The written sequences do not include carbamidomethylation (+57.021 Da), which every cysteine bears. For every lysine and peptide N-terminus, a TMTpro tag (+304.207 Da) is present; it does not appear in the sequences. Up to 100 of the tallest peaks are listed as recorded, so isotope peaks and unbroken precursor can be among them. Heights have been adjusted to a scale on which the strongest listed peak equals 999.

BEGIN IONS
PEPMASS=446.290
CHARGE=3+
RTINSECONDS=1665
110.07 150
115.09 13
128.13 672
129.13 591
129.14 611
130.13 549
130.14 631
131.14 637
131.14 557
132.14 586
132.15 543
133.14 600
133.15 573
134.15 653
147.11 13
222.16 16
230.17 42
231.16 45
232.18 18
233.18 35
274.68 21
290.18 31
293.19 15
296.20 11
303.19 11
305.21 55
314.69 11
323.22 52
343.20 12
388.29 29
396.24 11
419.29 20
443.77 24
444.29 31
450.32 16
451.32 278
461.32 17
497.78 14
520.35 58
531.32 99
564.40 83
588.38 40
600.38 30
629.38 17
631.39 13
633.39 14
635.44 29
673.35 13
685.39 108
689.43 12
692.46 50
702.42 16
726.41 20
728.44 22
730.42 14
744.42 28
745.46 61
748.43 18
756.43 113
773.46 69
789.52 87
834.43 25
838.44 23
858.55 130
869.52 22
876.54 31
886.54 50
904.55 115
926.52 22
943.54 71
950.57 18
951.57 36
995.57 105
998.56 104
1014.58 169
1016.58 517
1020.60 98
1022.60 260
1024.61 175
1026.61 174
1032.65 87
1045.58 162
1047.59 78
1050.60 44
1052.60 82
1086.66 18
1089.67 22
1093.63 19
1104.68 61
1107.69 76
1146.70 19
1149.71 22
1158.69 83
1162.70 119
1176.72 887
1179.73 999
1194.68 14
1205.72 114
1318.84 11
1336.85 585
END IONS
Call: RSPGAIK
Estimated confidence: 0.99
PTMs: only the fixed ones
Formula: C47[13C]14H107N13[15N]4O15
Calculated mass: 1335.8484 Da
Bonds covered: 6 of 6
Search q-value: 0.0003
Protein match: SH3-containing GRB2-like protein 3-interacting protein 1 (Sgip1, P0DJJ3)
Location: 159-165
Protein's organism: Rattus norvegicus
Neutral mass: 1335.848 Da
Residues the ladder does not order: none
Assigned peaks: [(128.13, "reporter"), (134.15, "reporter"), (131.14, "reporter"), (130.14, "reporter"), (129.14, "reporter"), (133.14, "reporter"), (129.13, "reporter"), (132.14, "reporter"), (1336.85, "p"), (133.15, "reporter"), (131.14, "reporter"), (130.13, "reporter"), (132.15, "reporter"), (451.32, "y1"), (858.55, "a6"), (756.43, "b5-NH3"), (685.39, "b4-NH3"), (531.32, "b2-NH3"), (789.52, "y5"), (564.40, "y2"), (773.46, "b5"), (745.46, "a5"), (520.35, "a2"), (305.21, "intact tag"), (692.46, "y4"), (886.54, "b6"), (231.16, "b1^2"), (876.54, "y6"), (635.44, "y3"), (443.77, "b6^2"), (869.52, "b6-NH3"), (274.68, "b2^2"), (461.32, "b1"), (702.42, "b4"), (343.20, "b4-NH3^2"), (314.69, "b3-NH3^2")]

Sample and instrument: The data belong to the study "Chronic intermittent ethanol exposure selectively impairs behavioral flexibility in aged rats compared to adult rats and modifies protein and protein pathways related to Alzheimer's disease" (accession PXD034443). The specimen is from Rattus norvegicus. Recorded for this sample: material: hippocampus; time: aged (70 weeks old at start); tmt mix: ethanol gavage and water gavage rats; fraction: 13. The peptides result from digestion with trypsin. Note that the instrument was Q Exactive HF.